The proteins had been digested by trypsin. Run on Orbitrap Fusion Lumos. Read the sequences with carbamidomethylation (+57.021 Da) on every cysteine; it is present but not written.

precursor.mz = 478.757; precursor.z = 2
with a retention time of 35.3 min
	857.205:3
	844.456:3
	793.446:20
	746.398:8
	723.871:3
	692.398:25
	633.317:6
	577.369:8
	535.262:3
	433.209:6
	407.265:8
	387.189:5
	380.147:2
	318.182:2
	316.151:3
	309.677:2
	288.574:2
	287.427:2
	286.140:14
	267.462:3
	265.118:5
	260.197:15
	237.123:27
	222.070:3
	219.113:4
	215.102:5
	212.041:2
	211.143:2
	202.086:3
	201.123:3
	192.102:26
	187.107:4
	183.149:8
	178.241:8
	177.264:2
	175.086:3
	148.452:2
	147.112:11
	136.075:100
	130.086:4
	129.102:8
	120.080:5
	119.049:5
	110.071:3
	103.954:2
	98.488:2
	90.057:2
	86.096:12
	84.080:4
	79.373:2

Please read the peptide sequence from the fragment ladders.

Neutral mass 955.499 Da (precursor m/z 478.757, 2+).

Starting from water plus a proton (19.018), the y series reads from the C-terminus:
y1 147.112: +128.094 = K
y2 260.197: +113.085 = L/I
y3 407.265: +147.068 = F
y5 577.369: +170.104 = perhaps A + V, or G + L/I (order unknown)
y6 692.398: +115.029 = D
y7 793.446: +101.048 = T
Interval from the last y ion to the full peptide (MH+): 163.06 = Y

b ladder, read from the N-terminal end, beginning with a proton (1.007):
b2 265.118: +264.111 = perhaps T + Y (order unknown)
b3 380.147: +115.029 = D

Sequence with mass gaps: YTD<170.104>FLK. Each L may be isoleucine.

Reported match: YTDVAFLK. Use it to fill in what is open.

VA weighs 170.106, for the gap of 170.104.
Whole peptide: calculated 955.501 Da, measured 955.499.

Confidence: secure
What each peak is:
147.112	y(1)
260.197	y(2)
407.265	y(3)
577.369	y(5)
692.398	y(6)
793.446	y(7)
265.118	b(2)
380.147	b(3)
129.102	y(1)-18
130.086	y(1)-17
237.123	a(2)
187.107	int(DV-28)
215.102	int(DV)
219.113	int(AF)
286.140	int(DVA)
316.151	int(TDV)
318.182	int(VAF)
387.189	int(TDVA)
433.209	int(DVAF)
84.080	K-17 immonium
86.096	L/I immonium
120.080	F immonium
136.075	Y immonium